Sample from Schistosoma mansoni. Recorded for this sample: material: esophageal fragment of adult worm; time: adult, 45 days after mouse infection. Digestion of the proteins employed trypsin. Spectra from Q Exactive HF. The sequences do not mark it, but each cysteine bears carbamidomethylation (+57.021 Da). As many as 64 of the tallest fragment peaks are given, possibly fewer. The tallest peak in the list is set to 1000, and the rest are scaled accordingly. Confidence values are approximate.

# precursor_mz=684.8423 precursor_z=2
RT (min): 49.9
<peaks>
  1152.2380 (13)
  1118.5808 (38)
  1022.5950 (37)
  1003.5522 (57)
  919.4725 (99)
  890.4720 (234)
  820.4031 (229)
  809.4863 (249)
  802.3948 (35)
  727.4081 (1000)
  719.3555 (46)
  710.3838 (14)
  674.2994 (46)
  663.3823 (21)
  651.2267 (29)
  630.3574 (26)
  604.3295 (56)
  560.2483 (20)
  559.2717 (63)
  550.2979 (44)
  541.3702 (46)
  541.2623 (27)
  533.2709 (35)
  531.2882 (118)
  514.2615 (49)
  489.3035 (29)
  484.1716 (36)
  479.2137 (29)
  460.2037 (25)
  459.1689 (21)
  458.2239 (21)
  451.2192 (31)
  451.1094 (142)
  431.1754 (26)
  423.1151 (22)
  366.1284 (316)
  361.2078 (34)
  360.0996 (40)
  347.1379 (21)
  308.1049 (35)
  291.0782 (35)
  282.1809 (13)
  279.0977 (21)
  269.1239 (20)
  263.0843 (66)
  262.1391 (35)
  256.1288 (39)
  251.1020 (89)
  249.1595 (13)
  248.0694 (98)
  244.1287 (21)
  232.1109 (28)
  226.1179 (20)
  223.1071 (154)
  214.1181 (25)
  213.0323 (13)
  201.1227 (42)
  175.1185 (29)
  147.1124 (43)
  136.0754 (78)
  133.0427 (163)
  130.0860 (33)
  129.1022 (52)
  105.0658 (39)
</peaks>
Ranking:
#1 SYDLYPVPTSAR (0.99)
Modifications: none; Elemental formula: C62H93N15O20; Calculated mass: 1367.6721 Da; Mass error: -1.5 ppm; Backbone bonds with an ion: 7 of 11; Observed mass: 1367.670 Da; Residues the ladder does not order: S1-Y2, P8-A11
Ion assignments:
m/z 175.1185: y1
m/z 531.2882: y5
m/z 630.3574: y6
m/z 727.4081: y7
m/z 890.4720: y8
m/z 1003.5522: y9
m/z 1118.5808: y10
m/z 251.1020: b2
m/z 366.1284: b3
m/z 479.2137: b4
m/z 514.2615: y5-17
m/z 710.3838: y7-17
m/z 223.1071: a2
m/z 451.2192: a4
m/z 279.0977: int(YD)
m/z 136.0754: Y immonium